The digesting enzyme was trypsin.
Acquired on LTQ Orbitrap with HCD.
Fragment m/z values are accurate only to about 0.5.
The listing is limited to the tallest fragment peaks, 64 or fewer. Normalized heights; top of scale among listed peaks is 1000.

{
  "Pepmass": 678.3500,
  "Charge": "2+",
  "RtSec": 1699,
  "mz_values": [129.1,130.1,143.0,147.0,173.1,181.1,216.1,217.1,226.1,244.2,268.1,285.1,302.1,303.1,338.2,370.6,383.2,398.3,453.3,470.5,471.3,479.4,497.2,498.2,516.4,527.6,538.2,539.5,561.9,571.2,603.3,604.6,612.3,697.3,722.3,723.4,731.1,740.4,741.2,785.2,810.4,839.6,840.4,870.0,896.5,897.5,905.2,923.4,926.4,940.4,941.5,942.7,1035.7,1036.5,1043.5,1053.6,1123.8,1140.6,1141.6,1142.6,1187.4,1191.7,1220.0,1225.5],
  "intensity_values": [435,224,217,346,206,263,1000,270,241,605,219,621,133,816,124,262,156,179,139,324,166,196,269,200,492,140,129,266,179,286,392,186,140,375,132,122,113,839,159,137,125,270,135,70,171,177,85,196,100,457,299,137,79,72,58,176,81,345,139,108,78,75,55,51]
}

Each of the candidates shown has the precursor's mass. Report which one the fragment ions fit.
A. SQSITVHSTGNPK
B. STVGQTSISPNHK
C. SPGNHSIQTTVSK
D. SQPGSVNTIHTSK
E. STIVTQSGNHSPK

A, i.e. SQSITVHSTGNPK. Match counts for b and y ions: 17 for A, 2 for B, 2 for C, 7 for D and 4 for E.

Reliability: confident, 99%
Identified fragments: 129.1: y1-H2O; 147.0: y1; 216.1: b2; 226.1: y2-H2O; 244.2: y2; 285.1: b3-H2O; 302.1: y6++; 303.1: b3; 370.6: y7++; 398.3: b4-H2O or y4-NH3; 516.4: y5; 527.6: y10++; 603.3: y6; 740.4: y7; 741.2: y7 13C; 923.4: b9-H2O or y9-NH3; 940.4: y9; 1035.7: y10-H2O; 1053.6: y10; 1140.6: y11; 1141.6: y11 13C; 1191.7: b12-H2O